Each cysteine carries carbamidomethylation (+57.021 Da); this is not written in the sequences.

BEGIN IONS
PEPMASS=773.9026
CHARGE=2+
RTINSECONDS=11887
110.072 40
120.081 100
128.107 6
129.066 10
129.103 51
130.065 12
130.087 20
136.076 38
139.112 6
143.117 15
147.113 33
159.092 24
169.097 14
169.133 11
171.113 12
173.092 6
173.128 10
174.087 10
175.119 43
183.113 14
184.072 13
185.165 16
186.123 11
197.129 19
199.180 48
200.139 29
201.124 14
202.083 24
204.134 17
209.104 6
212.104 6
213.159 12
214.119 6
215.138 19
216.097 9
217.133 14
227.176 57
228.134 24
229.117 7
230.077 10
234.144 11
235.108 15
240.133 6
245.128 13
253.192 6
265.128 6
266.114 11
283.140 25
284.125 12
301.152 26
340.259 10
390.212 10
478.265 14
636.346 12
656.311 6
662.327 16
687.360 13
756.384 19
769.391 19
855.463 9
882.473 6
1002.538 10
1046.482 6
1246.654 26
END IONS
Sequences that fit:
#1 NSVPFFTYLIMSK: secure, 99%
Elemental formula: C74H111N15O19S
Calculated mass: 1545.7901 Da
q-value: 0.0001
Protein: Complement C3 (C3, A0A674GPZ0)
Order not fixed by the main ion series: N1-S2, P4-F5, T7-L9, I10-M11
Explained peaks:
m/z 147.113: y1
m/z 234.144: y2
m/z 478.265: y4
m/z 855.463: y7
m/z 1002.538: y8
m/z 1246.654: y10
m/z 202.083: b2
m/z 301.152: b3
m/z 129.103: y1-H2O
m/z 130.087: y1-NH3
m/z 184.072: b2-H2O
m/z 283.140: b3-H2O
m/z 284.125: b3-NH3
m/z 174.087: a2
m/z 656.311: internal PFFTY
m/z 769.391: internal PFFTYL
m/z 120.081: immonium F
m/z 136.076: immonium Y

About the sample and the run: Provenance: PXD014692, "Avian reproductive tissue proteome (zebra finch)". The sample is from Taeniopygia guttata. Enzyme used for proteolysis: trypsin. Instrument: Q Exactive, HCD.